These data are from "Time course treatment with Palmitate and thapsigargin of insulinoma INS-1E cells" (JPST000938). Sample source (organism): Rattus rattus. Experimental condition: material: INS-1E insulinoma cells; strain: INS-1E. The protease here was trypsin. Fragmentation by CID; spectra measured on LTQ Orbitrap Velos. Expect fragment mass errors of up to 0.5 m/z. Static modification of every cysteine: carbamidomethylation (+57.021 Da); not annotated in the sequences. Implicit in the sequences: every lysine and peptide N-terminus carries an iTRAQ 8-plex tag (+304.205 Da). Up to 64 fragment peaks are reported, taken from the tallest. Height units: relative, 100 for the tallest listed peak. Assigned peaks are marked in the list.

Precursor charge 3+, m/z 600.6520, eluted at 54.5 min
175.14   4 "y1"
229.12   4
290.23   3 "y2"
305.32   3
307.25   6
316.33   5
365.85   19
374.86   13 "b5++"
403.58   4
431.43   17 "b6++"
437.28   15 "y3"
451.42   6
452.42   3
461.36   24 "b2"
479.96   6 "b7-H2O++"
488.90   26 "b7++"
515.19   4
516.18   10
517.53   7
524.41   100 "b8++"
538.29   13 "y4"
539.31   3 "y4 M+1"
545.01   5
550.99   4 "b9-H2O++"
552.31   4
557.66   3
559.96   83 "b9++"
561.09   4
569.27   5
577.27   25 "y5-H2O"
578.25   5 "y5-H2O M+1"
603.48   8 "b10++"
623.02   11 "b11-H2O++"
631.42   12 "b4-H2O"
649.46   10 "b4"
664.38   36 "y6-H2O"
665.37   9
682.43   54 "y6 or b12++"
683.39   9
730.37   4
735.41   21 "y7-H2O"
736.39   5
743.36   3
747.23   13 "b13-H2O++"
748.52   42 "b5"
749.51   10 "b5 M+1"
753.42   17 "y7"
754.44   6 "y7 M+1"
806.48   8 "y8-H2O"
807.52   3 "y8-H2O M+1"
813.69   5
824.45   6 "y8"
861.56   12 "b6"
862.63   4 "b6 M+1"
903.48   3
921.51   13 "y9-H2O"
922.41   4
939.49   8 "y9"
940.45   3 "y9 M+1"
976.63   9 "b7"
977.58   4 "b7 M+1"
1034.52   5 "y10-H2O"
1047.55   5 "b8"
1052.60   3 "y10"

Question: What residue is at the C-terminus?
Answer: Arginine (R).

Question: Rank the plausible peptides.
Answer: GVSTVIDAASGTFDR (confidence 99%)

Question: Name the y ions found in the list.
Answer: y1, y2, y3, y4, y7, y8, y9 and y10.

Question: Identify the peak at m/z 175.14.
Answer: At m/z 175.14 the ion is y1, which denotes the last residue (R), charge 1+.

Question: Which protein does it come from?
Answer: BCAS3 microtubule associated cell migration factor (Bcas3, A0A8I6GK77, Rattus norvegicus), residues 799 to 813.